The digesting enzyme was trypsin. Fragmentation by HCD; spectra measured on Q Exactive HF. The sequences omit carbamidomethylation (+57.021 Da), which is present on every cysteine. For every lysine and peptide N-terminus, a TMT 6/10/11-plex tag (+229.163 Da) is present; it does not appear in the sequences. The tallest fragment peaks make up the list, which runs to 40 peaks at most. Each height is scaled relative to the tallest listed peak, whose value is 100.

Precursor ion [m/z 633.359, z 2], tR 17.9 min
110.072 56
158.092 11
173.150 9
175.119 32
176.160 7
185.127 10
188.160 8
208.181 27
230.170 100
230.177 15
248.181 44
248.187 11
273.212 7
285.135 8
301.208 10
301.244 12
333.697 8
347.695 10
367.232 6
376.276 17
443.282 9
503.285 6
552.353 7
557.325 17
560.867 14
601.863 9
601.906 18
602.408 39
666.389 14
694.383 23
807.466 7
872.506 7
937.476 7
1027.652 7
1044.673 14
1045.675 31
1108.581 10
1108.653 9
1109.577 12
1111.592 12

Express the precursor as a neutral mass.
Take the m/z, subtract 1.00728, multiply what remains by 2, and you get 1264.703 Da.

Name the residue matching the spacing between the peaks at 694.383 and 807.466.
The interval measures 113.083 and matches leucine or isoleucine (L/I), residue mass 113.084.

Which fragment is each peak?
110.072 imm. H, 158.092 y1-NH3, 175.119 y1, 230.170 tag ion, 301.244 a1, 347.695 b4++, 443.282 b2, 557.325 b3, 666.389 a4, 694.383 b4, 807.466 b5, 937.476 y7

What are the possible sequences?
VNNHLFHR
Probability: 0.99
Other possibilities: none

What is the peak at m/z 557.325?
m/z 557.325 is identified as b3, representing the first 3 residues (VNN), charge 1+.